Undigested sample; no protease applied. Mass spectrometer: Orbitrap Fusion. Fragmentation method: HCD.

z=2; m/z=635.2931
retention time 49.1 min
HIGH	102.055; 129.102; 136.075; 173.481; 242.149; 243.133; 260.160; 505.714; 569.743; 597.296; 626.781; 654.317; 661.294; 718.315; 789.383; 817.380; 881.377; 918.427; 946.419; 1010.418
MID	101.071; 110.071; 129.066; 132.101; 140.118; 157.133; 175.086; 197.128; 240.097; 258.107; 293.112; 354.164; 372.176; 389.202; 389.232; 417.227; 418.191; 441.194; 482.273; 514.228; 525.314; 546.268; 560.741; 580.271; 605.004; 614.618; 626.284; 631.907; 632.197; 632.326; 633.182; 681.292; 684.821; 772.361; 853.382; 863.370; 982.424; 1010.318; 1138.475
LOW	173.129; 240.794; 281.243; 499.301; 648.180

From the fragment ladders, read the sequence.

The precursor's neutral mass is 1268.572 Da, given m/z 635.2931 and charge 2+.

Starting from water plus a proton (19.018), the y series reads from the C-terminus:
y1 132.101: +113.083 = L/I
y2 260.160: +128.059 = Q
y3 389.202: +129.042 = E
Taking the last y ion from MH+ leaves 880.38 = a gap (residues unknown)

Reading the b ions from the N-terminus, with a proton (1.007) as the start:
b? 417.227: +416.220 = a gap (residues unknown)
b? 546.268: +129.041 = E
b? 661.294: +115.026 = D
b? 718.315: +57.021 = G
b? 881.377: +163.062 = Y
b? 1010.418: +129.041 = E
b? 1138.475: +128.057 = Q
Step from the last b ion to MH+ less water: 113.09 = L/I

Result: {416.220}EDGYEQL, incomplete where a mass is shown. Leu and Ile weigh the same, so both are written L.

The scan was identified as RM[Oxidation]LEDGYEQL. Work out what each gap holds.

RM[Oxidation]L weighs 416.221, for the gap of 416.220.
Its calculated mass is 1268.571 Da, and the precursor gives 1268.572.

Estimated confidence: almost certain, 99%
Ions assigned:
132.101 → y1
260.160 → y2
389.202 → y3
417.227 → b3
546.268 → b4
661.294 → b5
718.315 → b6
881.377 → b7
441.194 → b7 2+
1010.418 → b8
505.714 → b8 2+
1138.475 → b9
569.743 → b9 2+
242.149 → y2-H2O
243.133 → y2-NH3
372.176 → y3-NH3
482.273 → b4-CH4SO
597.296 → b5-CH4SO
654.317 → b6-CH4SO
817.380 → b7-CH4SO
863.370 → b7-H2O
946.419 → b8-CH4SO
560.741 → b9-H2O 2+
389.232 → a3
853.382 → a7
982.424 → a8
626.284 → p-H2O 2+
626.781 → p-NH3 2+
240.097 → int EQ-H2O
258.107 → int EQ
293.112 → int YE
101.071 → immonium Q
102.055 → immonium E
136.075 → immonium Y